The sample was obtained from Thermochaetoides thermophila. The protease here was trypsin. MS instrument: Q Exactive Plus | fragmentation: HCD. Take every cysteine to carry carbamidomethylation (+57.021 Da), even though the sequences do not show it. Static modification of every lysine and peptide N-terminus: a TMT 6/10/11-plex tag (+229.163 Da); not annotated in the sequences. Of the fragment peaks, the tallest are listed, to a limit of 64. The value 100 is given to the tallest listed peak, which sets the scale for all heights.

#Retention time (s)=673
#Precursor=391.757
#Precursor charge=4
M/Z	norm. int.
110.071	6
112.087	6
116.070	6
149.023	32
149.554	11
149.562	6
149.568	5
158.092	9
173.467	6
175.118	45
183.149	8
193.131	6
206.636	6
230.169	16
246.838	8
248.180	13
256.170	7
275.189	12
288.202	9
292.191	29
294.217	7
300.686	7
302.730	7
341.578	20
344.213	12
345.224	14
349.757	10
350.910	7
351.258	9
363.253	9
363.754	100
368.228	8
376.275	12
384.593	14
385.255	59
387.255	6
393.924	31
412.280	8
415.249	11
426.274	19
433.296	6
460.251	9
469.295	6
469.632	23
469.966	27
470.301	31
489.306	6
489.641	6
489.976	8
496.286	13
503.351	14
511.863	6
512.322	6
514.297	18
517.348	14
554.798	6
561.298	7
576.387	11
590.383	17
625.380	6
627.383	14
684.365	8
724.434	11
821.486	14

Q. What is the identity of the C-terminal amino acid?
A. R, arginine.

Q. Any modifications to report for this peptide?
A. No, nothing to report.

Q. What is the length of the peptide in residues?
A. Length: 9 residues.

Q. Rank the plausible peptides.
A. KRPPLEPIR
Estimated probability: 0.99

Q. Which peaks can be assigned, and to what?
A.
ion	m/z
imm(R-NH3)	112.087
y1-NH3	158.092
y1	175.118
y3++	193.131
tag ion	230.169
y2	288.202
b1++	294.217
b5+++	350.910
b2-NH3++	363.754
y3-NH3	368.228
y3	385.255
precursor-H2O++++	387.255
b6+++	393.924
b3-NH3++	412.280
b7+++	426.274
y4-H2O	496.286
y4	514.297
b5-NH3++	517.348
b6++	590.383
y5	627.383
y6	724.434
y7	821.486

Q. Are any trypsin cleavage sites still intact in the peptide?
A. Missed cleavage count: 1; located after K1.

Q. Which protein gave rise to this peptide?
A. Putative exocyst complex component sec3 protein (CTHT_0043330, G0S8T7, Chaetomium thermophilum), residues 347 to 355.

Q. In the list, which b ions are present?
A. b1, b5, b6 and b7.

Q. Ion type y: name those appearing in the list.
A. y1, y2, y3, y4, y5, y6 and y7.